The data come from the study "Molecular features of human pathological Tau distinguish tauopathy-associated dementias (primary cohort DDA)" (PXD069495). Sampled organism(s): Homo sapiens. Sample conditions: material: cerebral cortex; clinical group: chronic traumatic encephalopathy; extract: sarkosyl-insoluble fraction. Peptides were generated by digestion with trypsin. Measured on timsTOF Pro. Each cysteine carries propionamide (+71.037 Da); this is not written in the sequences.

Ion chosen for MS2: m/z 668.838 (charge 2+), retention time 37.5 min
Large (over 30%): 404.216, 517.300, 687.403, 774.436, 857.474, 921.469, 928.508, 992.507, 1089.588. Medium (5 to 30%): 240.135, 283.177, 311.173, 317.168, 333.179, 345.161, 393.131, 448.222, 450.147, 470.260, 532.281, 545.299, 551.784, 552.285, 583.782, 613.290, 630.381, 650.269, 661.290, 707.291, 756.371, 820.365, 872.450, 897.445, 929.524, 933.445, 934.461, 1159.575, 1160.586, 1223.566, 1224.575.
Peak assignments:
333.179,y3
404.216,y4
517.300,y5
630.381,y6
687.403,y7
774.436,y8
921.469,y9
992.507,y10
583.782,y11²⁺
1223.566,y12
345.161,b3
650.269,b6
707.291,b7
820.365,b8
933.445,b9
857.474,y9-CH4SO
928.508,y10-CH4SO
551.784,y11-CH4SO²⁺
1159.575,y12-CH4SO
756.371,b8-CH4SO
317.168,a3
450.147,internal GCAM[Oxidation]
552.285,y11-CH4SO²⁺ isotope
1224.575,y12 isotope
Possible sequences:
#1 IGCAM[Oxidation]SGLIADAK: 99%
Theoretical neutral mass: 1335.6527 Da; Explained intensity: 77%; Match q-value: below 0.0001; Protein match: Proteasome subunit alpha type-5 (PSMA5, P28066); Residues: 74-86; Organism: Homo sapiens; Neutral mass: 1335.661 Da